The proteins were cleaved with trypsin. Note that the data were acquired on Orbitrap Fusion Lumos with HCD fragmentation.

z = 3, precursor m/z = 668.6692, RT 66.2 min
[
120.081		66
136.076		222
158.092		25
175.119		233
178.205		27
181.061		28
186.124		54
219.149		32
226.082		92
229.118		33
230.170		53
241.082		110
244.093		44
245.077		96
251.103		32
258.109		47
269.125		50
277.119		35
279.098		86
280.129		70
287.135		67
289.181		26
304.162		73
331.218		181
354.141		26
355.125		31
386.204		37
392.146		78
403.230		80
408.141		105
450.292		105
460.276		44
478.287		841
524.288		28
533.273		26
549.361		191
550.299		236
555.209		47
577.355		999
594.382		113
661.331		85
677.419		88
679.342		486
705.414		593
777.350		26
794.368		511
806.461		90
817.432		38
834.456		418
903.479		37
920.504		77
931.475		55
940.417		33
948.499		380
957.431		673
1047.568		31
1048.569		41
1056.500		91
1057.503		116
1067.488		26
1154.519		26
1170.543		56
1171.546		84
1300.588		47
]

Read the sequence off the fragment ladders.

The 3+ precursor at m/z 668.6692 corresponds to a neutral mass of 2002.986 Da.

Beginning at water plus a proton (19.018), read the y ions from the C-terminus:
y1 175.119: +156.101 = R
y2 304.162: +129.043 = E
y3 403.230: +99.068 = V
y4 550.299: +147.069 = F
y5 679.342: +129.043 = E
y6 794.368: +115.026 = D
y7 957.431: +163.063 = Y
y8 1056.500: +99.069 = V
y9 1170.543: +114.043 = N
What is left from the last y ion to MH+: 833.45 = a gap of unknown composition

b ions read from the N-terminal end; the starting point is a proton (1.007):
b1 331.218: +330.211 = T with the terminal +229.16
b2 478.287: +147.069 = F
b3 577.355: +99.068 = V
b4 705.414: +128.059 = Q
b5 834.456: +129.042 = E
b6 948.499: +114.043 = N
b7 1047.568: +99.069 = V

Match: [+229.1629]-TFVQENVYDEFVER, calculated mass 2002.984 Da.

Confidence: confident, 99%
Explained peaks: 120.081 (imm F) | 136.076 (imm Y) | 158.092 (y1-NH3) | 175.119 (y1) | 226.082 (int EN-H2O) | 229.118 (int VE) | 230.170 (intact tag) | 244.093 (int EN) | 245.077 (int DE) | 251.103 (int YD-CO) | 258.109 (int QE) | 277.119 (int EF) | 279.098 (int YD) | 287.135 (y2-NH3) | 304.162 (y2) | 331.218 (b1) | 386.204 (y3-NH3) | 392.146 (int DEF) | 403.230 (y3) | 408.141 (int YDE) | 450.292 (a2) | 460.276 (b2-H2O) | 478.287 (b2) | 533.273 (y4-NH3) | 549.361 (a3) | 550.299 (y4) | 555.209 (int YDEF) | 577.355 (b3) | 661.331 (y5-H2O) | 677.419 (a4) | 679.342 (y5) | 705.414 (b4) | 794.368 (y6) | 806.461 (a5) | 817.432 (b5-NH3) | 834.456 (b5) | 920.504 (a6) | 931.475 (b6-NH3) | 948.499 (b6) | 957.431 (y7) | 1047.568 (b7) | 1056.500 (y8) | 1057.503 (y8 13C) | 1170.543 (y9)